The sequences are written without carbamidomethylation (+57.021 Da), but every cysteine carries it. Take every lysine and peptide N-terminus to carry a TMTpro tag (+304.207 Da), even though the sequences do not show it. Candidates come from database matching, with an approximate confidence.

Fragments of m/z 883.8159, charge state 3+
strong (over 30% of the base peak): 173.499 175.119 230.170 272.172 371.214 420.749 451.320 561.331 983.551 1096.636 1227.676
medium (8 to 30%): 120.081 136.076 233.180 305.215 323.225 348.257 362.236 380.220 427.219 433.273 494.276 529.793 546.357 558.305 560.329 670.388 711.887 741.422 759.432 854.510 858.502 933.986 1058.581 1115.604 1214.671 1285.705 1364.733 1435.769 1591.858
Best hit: GAQPTVEAGVAHMIEALGVLEPR (confidence 99%)
Mods: only the fixed ones; Molecular formula: C110[13C]7H194N30[15N]2O35S; Error: -0.8 ppm; Intensity explained: 61%; Backbone bonds with an ion: 17 of 22; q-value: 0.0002; Protein: DENN domain containing 4B (Dennd4b, F1LTT7); Protein's organism: Rattus norvegicus; Neutral mass: 2648.426 Da; Residues whose order the peaks leave open: P4-T5, E7-A8, G18-E21
What each peak is: y1 175.119, y2 272.172, cleaved tag 305.215, b1 362.236, internal-PTVE 427.219, b2 433.273, b3 561.331, y6 670.388, b12 2+ 711.887, b5-H2O 741.422, b5 759.432, y8 854.510, b6 858.502, b16 2+ 933.986, y9 983.551, b8 1058.581, y10 1096.636, b9 1115.604, b10 1214.671, y11 1227.676, b11 1285.705, y12 1364.733, y13 1435.769, y15 1591.858

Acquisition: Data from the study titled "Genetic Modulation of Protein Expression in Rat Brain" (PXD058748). Organism(s): Rattus norvegicus. The proteins were cleaved with trypsin. Peptides were fragmented with HCD and the spectra were recorded on Orbitrap Fusion.